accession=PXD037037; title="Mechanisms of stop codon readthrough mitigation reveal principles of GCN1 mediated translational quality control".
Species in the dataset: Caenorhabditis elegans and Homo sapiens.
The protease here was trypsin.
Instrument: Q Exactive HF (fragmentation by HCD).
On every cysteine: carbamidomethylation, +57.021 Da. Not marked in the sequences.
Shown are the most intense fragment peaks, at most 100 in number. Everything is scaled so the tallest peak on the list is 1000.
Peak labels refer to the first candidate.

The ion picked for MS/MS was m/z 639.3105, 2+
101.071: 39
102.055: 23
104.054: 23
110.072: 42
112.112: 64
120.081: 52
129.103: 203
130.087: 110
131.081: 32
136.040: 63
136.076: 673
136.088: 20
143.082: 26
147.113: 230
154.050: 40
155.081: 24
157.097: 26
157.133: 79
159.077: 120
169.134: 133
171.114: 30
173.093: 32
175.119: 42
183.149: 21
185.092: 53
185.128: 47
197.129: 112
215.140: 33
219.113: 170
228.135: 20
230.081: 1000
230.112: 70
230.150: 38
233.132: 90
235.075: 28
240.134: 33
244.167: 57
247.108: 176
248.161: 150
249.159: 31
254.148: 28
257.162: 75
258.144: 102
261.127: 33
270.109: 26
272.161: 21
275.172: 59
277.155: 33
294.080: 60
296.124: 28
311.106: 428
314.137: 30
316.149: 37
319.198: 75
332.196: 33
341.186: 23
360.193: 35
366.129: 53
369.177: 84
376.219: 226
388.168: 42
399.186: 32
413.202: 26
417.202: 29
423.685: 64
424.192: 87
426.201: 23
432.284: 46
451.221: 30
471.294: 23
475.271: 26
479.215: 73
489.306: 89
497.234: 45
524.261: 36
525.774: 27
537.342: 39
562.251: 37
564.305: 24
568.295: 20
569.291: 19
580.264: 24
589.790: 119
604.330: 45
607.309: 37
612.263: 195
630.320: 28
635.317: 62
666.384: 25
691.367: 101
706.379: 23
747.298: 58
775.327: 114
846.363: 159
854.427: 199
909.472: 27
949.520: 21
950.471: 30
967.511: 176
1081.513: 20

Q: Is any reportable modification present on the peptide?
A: Yes. The peptide carries the following: oxidation on M2.

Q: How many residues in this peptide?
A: 10 amino acid residues.

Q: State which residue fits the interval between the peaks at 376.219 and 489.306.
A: They sit 113.087 apart, and that matches leucine or isoleucine (L/I) (residue mass 113.084).

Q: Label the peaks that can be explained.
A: y1 +K = 147.113 | y2 +Q = 275.172 | y3 +T = 376.219 | y4 +I = 489.306 | y5 +D = 604.330 | y6 +S = 691.367 | y7 +Y = 854.427 | y8 +I = 967.511 | b2 +YM[+15.9949] = 311.106 | b3 +I = 424.192 | y1-H2O = 129.103 | y1-NH3 = 130.087 | y2-H2O = 257.162 | y2-NH3 = 258.144 | y4-H2O = 471.294 | b2-CH4SO = 247.108 | b3-CH4SO = 360.193 | parent-CH4SO++ = 607.309 | internal SDI = 316.149 | internal YSD = 366.129 | internal SDIT = 417.202 | internal IYSD = 479.215 | imm Q = 101.071 | imm M = 104.054 | imm Y = 136.076

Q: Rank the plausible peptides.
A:
  YM[+15.9949]IYSDITQK: 99%